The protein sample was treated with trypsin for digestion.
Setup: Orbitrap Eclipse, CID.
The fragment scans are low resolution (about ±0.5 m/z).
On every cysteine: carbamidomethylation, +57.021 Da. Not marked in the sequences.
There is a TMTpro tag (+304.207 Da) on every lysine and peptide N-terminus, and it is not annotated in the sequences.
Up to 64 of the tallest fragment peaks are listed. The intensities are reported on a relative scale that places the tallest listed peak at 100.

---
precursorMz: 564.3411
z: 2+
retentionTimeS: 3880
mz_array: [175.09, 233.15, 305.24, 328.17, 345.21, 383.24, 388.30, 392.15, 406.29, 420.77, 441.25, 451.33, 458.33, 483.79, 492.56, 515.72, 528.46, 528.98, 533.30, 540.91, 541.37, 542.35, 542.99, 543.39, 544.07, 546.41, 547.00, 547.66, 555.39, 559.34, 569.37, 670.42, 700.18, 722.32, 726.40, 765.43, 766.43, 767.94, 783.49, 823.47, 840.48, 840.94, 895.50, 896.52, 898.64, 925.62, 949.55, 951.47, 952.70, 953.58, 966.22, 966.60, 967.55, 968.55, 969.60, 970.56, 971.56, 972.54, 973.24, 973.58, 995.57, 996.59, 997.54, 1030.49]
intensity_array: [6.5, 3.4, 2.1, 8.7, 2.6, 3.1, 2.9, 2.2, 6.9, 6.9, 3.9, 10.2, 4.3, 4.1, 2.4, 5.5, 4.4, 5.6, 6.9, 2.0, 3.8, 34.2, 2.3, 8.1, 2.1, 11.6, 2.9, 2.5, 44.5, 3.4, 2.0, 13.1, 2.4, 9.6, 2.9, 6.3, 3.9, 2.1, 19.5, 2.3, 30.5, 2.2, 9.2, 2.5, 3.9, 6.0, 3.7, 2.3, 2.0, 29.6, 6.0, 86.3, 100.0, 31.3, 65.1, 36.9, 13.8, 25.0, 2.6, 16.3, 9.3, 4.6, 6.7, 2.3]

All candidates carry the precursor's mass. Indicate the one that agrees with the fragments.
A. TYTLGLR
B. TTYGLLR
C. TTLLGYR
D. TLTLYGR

Chosen: A (TYTLGLR). In terms of matched b and y ions, the counts are 11 for A, 7 for B, 4 for C and 6 for D.

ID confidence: secure, 99%
Fragment assignments: 175.09 y_1, 328.17 y_3-NH3, 345.21 y_3, 406.29 b_1, 441.25 y_4-NH3, 458.33 y_4, 542.35 y_5-NH3, 555.39 precursor-H2O++, 559.34 y_5, 569.37 b_2, 670.42 b_3, 722.32 y_6, 765.43 b_4-H2O, 766.43 b_4-H2O iso1, 783.49 b_4, 840.48 b_5, 925.62 a_6, 953.58 b_6